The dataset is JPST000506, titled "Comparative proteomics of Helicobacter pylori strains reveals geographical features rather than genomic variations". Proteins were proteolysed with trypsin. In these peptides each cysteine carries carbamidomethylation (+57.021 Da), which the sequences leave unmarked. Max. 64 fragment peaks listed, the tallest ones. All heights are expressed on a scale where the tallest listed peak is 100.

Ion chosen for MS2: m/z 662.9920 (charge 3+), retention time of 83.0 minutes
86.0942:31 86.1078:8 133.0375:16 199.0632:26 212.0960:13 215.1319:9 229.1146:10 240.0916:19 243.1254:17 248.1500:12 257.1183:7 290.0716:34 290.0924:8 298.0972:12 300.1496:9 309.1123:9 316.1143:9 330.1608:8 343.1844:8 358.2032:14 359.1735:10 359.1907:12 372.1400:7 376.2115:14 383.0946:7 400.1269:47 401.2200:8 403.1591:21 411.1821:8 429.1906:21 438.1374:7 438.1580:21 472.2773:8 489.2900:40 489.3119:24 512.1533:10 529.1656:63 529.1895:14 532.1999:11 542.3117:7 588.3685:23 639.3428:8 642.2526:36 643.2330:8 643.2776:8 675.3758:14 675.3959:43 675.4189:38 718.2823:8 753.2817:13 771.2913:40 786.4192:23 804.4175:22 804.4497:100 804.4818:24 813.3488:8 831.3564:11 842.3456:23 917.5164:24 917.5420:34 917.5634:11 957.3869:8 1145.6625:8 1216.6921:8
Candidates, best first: {"(-17.03)-QQCELEADLIESVLQTK": "confident"}
Modified residues: cyclisation to pyroglutamate on the N-terminus; Bonds covered: 13 of 16; Precursor neutral mass: 1985.954 Da
Ion assignments: 804.4497: y_7 | 529.1656: b_4 | 400.1269: b_3 | 675.3959: y_6 | 771.2913: b_6 | 642.2526: b_5 | 917.5420: y_8 | 86.0942: L/I immonium | 489.3119: y_4 | 786.4192: y_7-H2O | 588.3685: y_5 | 842.3456: b_7 | 403.1591: internal CEL | 429.1906: internal LEAD | 240.0916: b_2 | 376.2115: y_3 | 358.2032: y_3-H2O | 753.2817: b_6-H2O | 212.0960: a_2 | 359.1907: y_3-NH3 | 298.0972: internal EAD-H2O | 532.1999: internal CELE | 512.1533: b_4-NH3 | 229.1146: internal DL | 316.1143: internal EAD | 300.1496: internal ADL | 472.2773: y_4-NH3 | 1216.6921: y_11 | 330.1608: internal IES | 957.3869: b_8 | 1145.6625: y_10 | 372.1400: a_3 | 383.0946: b_3-NH3